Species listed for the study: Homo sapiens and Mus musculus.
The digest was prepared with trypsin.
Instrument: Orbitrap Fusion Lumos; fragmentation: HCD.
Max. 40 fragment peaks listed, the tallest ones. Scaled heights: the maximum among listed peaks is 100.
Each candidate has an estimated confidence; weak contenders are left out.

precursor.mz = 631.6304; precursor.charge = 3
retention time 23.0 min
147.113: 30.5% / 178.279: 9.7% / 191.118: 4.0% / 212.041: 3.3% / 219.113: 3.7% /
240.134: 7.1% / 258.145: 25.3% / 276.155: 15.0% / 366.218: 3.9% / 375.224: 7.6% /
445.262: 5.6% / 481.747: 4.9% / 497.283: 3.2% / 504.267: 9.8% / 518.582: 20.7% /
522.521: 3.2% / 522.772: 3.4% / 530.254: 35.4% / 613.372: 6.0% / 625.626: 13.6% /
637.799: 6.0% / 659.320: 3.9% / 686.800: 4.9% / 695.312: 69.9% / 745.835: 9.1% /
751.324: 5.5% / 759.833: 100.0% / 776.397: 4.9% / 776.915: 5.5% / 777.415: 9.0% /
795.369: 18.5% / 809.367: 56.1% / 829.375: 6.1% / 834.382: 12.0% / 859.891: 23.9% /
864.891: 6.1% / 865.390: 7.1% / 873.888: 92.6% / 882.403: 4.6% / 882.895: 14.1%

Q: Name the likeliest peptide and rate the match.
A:
#1 FAYRYRSDSQDEVEK - 99%

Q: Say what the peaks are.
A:
y1 147.113
a2 191.118
b2 219.113
y2-H2O 258.145
y2 276.155
y3 375.224
y4 504.267
b8²⁺ 530.254
p-H2O³⁺ 625.626
b10²⁺ 637.799
b11-NH3²⁺ 686.800
b11²⁺ 695.312
b12-NH3²⁺ 751.324
b12²⁺ 759.833
b13²⁺ 809.367
y13-NH3²⁺ 829.375
y7 834.382
b14-H2O²⁺ 864.891
b14-H2O²⁺ iso1 865.390
b14²⁺ 873.888

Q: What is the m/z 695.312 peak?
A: Ion b11²⁺ is the peak at m/z 695.312: the first 11 residues (FAYRYRSDSQD), charge 2+.

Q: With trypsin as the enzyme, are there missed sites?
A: Yes: after R4 and R6 (2 in all).

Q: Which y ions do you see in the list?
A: y1, y2, y3, y4 and y7.